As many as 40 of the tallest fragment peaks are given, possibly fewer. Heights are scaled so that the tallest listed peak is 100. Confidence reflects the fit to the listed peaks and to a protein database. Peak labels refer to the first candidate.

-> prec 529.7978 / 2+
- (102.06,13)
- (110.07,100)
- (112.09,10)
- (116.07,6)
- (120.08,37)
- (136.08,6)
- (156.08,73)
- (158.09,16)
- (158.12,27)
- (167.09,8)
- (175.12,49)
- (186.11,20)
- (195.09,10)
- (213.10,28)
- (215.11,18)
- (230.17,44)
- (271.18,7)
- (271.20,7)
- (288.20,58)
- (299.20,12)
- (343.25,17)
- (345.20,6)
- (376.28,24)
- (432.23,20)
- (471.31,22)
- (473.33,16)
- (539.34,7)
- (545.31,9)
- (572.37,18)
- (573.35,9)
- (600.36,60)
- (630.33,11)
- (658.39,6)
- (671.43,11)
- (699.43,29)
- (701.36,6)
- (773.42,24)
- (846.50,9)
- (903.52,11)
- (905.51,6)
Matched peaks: 156.08 is y1; 213.10 is y2; 343.25 is b1; 471.31 is b2; 600.36 is b3; 699.43 is b4; 846.50 is b5; 903.52 is b6; 195.09 is y2-H2O; 572.37 is a3; 671.43 is a4; 102.06 is Imm-E; 110.07 is Imm-H; 120.08 is Imm-F; 230.17 is cleaved tag
Interpretation: (tmt)-LQEVFGH
Confidence: 0.99
Mods: a TMT 6/10/11-plex tag on the N-terminus; Molecular formula: C46[13C]4H76N11[15N]O13; Error: +4.8 ppm; Explained intensity: 56%; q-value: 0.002; Protein match: Arginine--tRNA ligase, cytoplasmic (RARS1, P54136); Location: 80-86; Taxon: Homo sapiens; Peptide ends: one end was not made by the enzyme; Stretches of unproven order: none

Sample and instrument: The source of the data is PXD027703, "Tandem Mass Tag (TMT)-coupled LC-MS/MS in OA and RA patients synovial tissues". The analysed material came from Homo sapiens. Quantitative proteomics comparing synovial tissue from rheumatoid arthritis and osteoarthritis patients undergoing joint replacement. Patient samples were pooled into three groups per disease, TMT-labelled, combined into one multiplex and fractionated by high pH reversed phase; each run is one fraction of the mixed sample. Recorded for this sample: run type: fraction series; material: synovial tissue; mixed groups: rheumatoid arthritis pools and osteoarthritis pools; extract: high pH reversed-phase peptide fraction. The protein sample was treated with trypsin for digestion. Fragmentation was carried out by HCD, with Q Exactive as the instrument.